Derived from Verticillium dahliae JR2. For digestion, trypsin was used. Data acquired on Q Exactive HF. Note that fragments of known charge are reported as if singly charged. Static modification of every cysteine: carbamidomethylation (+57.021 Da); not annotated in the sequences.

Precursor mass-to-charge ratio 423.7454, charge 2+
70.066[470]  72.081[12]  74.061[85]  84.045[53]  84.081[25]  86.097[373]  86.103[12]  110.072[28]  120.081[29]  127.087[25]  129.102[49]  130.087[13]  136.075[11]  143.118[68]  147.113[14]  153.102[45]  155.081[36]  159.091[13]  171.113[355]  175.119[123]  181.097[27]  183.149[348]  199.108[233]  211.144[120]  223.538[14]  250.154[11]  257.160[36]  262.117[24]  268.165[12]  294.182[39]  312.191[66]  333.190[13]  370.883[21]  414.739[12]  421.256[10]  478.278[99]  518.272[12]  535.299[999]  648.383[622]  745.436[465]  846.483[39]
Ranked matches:
* TPLGGFVR - very strong
Theoretical neutral mass: 845.4759 Da | Mass error: +0.4 ppm | Protein: Large ribosomal subunit protein uL3 (BJF96_g443, A0A2J8CI74) | Measured neutral mass: 845.476 Da | Peptide ends: one end was not made by the enzyme
Ions assigned:
m/z 175.12: y1
m/z 421.26: y3
m/z 478.28: y4
m/z 535.30: y5
m/z 648.38: y6
m/z 745.44: y7
m/z 199.11: b2
m/z 312.19: b3
m/z 257.16: y2-17
m/z 518.27: y5-17
m/z 181.10: b2-18
m/z 294.18: b3-18
m/z 74.06: a1
m/z 171.11: a2
m/z 414.74: prec-18(2+)
m/z 846.48: prec
m/z 183.15: int. PL-28
m/z 211.14: int. PL
m/z 262.12: int. GGF
m/z 268.17: int. PLG
m/z 70.07: P immonium
m/z 72.08: V immonium
m/z 86.10: L/I immonium
m/z 120.08: F immonium